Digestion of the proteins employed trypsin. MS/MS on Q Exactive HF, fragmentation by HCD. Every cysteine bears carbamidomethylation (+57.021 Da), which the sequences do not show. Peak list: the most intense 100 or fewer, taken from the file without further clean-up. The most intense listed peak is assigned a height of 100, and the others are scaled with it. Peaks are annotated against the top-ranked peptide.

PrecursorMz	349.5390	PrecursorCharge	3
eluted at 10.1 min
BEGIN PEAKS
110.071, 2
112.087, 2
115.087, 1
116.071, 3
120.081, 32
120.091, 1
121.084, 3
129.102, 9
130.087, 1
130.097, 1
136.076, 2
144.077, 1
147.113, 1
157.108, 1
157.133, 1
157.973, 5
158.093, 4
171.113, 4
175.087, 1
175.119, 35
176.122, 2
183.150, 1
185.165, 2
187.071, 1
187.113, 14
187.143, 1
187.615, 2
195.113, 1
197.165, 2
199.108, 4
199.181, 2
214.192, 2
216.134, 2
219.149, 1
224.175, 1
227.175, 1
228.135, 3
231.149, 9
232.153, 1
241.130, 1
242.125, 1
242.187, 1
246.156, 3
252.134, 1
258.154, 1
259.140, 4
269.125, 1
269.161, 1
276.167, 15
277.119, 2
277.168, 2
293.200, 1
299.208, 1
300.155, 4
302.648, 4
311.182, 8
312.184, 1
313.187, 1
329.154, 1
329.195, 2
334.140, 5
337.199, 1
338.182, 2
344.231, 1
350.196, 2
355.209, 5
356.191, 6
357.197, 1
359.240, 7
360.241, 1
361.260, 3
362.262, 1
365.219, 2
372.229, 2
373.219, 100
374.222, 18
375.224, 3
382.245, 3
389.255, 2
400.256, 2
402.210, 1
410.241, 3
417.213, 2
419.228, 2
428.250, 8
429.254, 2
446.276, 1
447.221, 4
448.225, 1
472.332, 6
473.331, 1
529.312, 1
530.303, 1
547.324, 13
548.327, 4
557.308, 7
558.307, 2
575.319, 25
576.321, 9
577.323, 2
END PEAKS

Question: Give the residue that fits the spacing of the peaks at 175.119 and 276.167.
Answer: Between the peaks lies a gap of 101.048, matching threonine (T), for which the residue mass is 101.048.

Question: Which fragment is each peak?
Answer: 175.119 is y1 +R | 276.167 is y2 +T | 373.219 is y3 +P | 187.113 is y3^2 | 242.187 is b2 +KL | 299.208 is b3 +G | 428.250 is b4 +E | 575.319 is b5 +F | 157.108 is y1-H2O | 158.093 is y1-NH3 | 258.154 is y2-H2O | 259.140 is y2-NH3 | 355.209 is y3-H2O | 356.191 is y3-NH3 | 228.135 is y4-NH3^2 | 224.175 is b2-H2O | 410.241 is b4-H2O | 557.308 is b5-H2O | 214.192 is a2 | 400.256 is a4 | 547.324 is a5 | 171.113 is internal LG | 187.071 is internal GE | 199.108 is internal PT | 277.119 is internal EF | 300.155 is internal LGE | 334.140 is internal GEF | 447.221 is internal LGEF | 112.087 is R-NH3 immonium | 120.081 is F immonium | 121.084 is F immonium 13C | 176.122 is y1 13C | 187.615 is y3^2 13C | 277.168 is y2 13C | 357.197 is y3-NH3 13C | 374.222 is y3 13C | 375.224 is y3 13C2 | 429.254 is b4 13C | 448.225 is internal LGEF 13C | 548.327 is a5 13C | 558.307 is b5-H2O 13C | 576.321 is b5 13C | 577.323 is b5 13C2

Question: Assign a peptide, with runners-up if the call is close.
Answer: KLGEFVPTR (0.99)

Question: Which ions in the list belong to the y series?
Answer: y1, y2 and y3.